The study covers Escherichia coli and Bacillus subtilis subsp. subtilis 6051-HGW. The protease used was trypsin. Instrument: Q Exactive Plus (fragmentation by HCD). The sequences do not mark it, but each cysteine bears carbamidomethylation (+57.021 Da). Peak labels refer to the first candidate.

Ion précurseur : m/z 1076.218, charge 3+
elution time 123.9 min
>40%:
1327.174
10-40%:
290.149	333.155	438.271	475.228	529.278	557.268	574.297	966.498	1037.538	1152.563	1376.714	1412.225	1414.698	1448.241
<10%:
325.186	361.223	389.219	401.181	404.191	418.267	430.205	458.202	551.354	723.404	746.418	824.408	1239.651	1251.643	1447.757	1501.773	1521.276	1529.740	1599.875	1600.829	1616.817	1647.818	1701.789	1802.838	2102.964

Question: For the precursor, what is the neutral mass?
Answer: M = (m/z − 1.00728) × 3 = 3225.632 Da.

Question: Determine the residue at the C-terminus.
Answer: That is lysine (K).

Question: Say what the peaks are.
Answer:
  290.149 internal FAA
  325.186 internal PLN
  333.155 b3
  389.219 internal FAAV
  404.191 b4
  418.267 y4
  438.271 internal PLNI
  458.202 b5-NH3
  475.228 b5
  551.354 internal PLNIL
  557.268 b6-NH3
  574.297 b6
  746.418 y7
  966.498 y9
  1037.538 y10
  1152.563 y11
  1251.643 y12
  1327.174 y25++
  1376.714 y26++
  1412.225 y27++
  1414.698 y13
  1447.757 y28++
  1521.276 y29++
  1529.740 y14
  1701.789 y16
  1802.838 y17

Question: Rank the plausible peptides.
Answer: GQFAAVPLNILGDKTTADYVDAGYWAASAIK
Probability correct: 99%

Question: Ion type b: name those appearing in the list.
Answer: b3, b4, b5 and b6.

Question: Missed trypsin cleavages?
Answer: Number missed: 1, directly after K14.

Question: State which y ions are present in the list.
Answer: y4, y7, y9, y10, y11, y12, y13, y14, y16, y17, y25, y26, y27, y28 and y29.

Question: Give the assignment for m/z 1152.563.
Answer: Ion y11 is the peak at m/z 1152.563: the last 11 residues (DAGYWAASAIK), charge 1+.